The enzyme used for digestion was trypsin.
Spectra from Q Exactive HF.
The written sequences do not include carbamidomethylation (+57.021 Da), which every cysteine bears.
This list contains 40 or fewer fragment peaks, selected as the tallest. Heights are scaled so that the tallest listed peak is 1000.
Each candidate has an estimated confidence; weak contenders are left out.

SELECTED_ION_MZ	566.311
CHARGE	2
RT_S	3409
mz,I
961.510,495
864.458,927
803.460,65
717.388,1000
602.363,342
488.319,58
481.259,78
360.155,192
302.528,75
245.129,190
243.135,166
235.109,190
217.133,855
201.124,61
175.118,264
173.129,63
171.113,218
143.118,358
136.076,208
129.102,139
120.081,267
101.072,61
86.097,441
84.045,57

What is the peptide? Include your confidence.
VAPFDNTLVR (99%)

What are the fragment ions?
y1 at 175.118 | y4 at 488.319 | y5 at 602.363 | y6 at 717.388 | y7 at 864.458 | y8 at 961.510 | y8^2 at 481.259 | b2 at 171.113 | a2 at 143.118 | PF-CO internal at 217.133 | PF internal at 245.129 | PFD internal at 360.155 | Imm-L/I at 86.097 | Imm-F at 120.081

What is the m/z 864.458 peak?
Ion y7 is the peak at m/z 864.458: the last 7 residues (FDNTLVR), charge 1+.